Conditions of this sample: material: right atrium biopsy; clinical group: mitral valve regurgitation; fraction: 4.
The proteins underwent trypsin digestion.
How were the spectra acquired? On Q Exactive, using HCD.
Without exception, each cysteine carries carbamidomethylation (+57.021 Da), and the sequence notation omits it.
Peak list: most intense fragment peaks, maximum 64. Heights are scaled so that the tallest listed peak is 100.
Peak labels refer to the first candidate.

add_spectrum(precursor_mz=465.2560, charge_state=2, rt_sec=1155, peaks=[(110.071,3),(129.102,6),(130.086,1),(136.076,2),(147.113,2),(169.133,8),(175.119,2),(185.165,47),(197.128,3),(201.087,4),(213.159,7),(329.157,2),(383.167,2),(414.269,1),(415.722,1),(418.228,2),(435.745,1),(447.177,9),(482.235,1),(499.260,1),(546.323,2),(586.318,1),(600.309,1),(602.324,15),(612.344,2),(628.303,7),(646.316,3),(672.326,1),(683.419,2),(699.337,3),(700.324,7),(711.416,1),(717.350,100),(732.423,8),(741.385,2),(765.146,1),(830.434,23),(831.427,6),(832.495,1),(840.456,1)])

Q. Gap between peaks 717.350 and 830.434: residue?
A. Gap of 113.084 observed, consistent with residue mass 113.084 for leucine or isoleucine (L/I).

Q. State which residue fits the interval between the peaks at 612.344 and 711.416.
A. The gap is 99.072, which matches valine (V), residue mass 99.068.

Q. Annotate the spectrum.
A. y6 at 602.324; y7 +N[Deamidated] at 717.350; y8 +I at 830.434; y8++ at 415.722; b2 +VI at 213.159; b6 at 612.344; b7 +V at 711.416; b8 +E at 840.456; y2-H2O at 201.087; y7-H2O at 699.337; y7-NH3 at 700.324; a2 at 185.165; a7 at 683.419; int(N[Deamidated]GR) at 329.157

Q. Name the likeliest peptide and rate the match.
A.
1) VIN[Deamidated]GRAVEA - 0.99

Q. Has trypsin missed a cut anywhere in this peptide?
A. The count is 1, after R5.

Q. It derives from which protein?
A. Isocitrate dehydrogenase [NAD] subunit gamma, mitochondrial (IDH3G, P51553), residues 385 to 393.